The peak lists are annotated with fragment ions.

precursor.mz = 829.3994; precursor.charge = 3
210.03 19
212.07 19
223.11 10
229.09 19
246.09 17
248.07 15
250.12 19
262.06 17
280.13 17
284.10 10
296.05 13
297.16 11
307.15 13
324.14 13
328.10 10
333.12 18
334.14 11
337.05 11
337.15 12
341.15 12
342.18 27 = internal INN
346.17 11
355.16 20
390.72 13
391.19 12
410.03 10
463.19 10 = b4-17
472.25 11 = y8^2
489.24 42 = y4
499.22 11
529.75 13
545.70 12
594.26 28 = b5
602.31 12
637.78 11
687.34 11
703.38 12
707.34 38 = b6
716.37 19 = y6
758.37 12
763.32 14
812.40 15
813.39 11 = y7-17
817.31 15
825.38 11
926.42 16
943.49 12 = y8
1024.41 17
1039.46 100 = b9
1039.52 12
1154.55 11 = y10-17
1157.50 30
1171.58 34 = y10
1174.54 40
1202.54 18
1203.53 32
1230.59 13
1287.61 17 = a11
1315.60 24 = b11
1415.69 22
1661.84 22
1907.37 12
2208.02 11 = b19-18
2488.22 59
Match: LNDHNISMNYINNINNINNNK
Reliability: probable, 90%
Modifications: none; Molecular formula: C103H164N34O36S; Precursor error: -0.2 ppm; Matched intensity: 33%; Backbone bonds with an ion: 7 of 20; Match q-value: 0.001; Protein's organism: Saccharomyces cerevisiae; Order taken from the database: L1-N5, S7-N9, Y10-I11, I14-N15, N16-I17, N18-K21

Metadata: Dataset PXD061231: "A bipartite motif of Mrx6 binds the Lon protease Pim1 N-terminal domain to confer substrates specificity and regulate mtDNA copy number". The sample material stems from Saccharomyces cerevisiae. Enzymatic digestion was performed using trypsin. The peptides were measured on impact II. Fragment m/z values are singly charged equivalents where a charge could be assigned, and as recorded otherwise.